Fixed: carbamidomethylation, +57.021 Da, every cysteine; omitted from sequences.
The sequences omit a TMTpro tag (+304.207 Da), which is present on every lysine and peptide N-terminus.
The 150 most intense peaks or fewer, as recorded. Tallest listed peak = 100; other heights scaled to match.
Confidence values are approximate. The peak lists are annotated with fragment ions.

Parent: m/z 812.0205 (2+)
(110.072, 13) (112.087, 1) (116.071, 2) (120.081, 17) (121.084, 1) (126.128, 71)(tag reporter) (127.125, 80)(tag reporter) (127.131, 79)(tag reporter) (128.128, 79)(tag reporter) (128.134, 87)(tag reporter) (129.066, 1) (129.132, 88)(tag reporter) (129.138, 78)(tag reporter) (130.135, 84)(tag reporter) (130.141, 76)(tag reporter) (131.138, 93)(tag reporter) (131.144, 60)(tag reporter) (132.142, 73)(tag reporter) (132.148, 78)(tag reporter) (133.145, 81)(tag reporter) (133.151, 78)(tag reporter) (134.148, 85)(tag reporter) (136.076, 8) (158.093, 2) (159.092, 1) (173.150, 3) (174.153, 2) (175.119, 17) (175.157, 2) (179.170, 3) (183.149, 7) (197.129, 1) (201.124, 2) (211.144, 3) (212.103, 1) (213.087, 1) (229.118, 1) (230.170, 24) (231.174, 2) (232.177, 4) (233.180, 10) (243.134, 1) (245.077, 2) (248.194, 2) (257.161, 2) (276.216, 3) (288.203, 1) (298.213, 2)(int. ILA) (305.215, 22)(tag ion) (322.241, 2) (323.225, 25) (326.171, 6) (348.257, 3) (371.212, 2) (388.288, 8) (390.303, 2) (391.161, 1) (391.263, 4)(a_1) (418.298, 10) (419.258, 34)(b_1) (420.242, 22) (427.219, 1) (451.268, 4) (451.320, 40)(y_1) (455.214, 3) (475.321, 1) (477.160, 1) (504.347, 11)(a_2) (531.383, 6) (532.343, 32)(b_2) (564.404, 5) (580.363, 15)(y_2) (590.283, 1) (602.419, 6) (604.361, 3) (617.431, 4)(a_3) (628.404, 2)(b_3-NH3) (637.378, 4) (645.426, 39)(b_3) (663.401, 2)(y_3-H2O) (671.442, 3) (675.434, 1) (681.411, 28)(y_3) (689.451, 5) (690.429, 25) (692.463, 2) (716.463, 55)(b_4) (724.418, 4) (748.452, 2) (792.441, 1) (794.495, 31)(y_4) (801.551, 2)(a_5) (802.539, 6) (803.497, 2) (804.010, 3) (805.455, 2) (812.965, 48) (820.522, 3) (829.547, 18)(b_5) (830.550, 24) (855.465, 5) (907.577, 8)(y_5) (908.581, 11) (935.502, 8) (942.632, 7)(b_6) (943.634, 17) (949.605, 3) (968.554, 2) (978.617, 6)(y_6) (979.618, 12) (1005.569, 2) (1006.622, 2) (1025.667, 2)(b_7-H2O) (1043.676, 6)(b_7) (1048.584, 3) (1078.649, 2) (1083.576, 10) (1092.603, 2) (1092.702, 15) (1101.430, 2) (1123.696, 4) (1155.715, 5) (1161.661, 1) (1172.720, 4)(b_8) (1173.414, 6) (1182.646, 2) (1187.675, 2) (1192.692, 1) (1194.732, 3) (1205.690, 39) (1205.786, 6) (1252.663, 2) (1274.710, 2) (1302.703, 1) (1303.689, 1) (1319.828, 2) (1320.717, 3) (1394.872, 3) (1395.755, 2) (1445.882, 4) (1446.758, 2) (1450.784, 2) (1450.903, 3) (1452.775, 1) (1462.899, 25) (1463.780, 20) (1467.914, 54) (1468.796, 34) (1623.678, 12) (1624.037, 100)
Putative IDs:
1) NILAILTEK (confidence 99%)
Mods: only the fixed ones; Molecular formula: C62[13C]14H133N13[15N]4O20; Precursor error: +0.0 ppm; Share of listed intensity explained: 67%; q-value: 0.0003; Neutral mass: 1622.026 Da; Order not shown by the fragments: none

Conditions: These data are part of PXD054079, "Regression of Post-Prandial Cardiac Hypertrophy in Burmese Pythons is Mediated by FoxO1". The analysed material came from Python bivittatus. The sample: material: heart ventricle tissue; mixed: pooled feeding timepoints (TMT multiplex). Cleaved with trypsin. The data come from Q Exactive HF-X. The software merged each recognised isotope cluster into one peak at charge 1.